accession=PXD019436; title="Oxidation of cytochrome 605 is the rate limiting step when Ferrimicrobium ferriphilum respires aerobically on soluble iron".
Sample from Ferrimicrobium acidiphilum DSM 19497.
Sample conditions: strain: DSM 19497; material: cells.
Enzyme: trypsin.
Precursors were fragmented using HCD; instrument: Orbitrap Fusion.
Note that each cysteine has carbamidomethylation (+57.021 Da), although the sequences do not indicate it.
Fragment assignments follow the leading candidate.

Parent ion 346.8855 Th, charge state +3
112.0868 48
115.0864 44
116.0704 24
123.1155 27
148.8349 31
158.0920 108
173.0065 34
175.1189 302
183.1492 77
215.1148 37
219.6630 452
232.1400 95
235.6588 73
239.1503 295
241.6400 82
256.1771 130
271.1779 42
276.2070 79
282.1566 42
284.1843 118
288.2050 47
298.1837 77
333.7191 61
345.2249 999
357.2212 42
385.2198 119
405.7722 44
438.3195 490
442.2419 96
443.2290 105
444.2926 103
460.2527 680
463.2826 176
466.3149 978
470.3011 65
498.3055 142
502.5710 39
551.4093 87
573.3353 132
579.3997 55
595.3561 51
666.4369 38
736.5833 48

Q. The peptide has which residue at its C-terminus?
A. R, arginine.

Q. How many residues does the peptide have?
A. 9 residues.

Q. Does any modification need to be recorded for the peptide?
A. No, none.

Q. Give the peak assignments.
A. 175.1189 -> y1, 288.2050 -> y2, 345.2249 -> y3, 460.2527 -> y4, 573.3353 -> y5, 256.1771 -> b2, 466.3149 -> b4, 579.3997 -> b5, 158.0920 -> y1-NH3, 271.1779 -> y2-NH3, 442.2419 -> y4-H2O, 443.2290 -> y4-NH3, 239.1503 -> b2-NH3, 438.3195 -> a4, 112.0868 -> Imm-R-NH3

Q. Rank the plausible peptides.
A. VRPLLDGLR
Reliability: high, 99%

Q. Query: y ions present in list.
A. y1, y2, y3, y4 and y5.

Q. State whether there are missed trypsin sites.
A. No missed sites.

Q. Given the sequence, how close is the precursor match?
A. Theory gives m/z 346.8855; the error is then +0.1 ppm.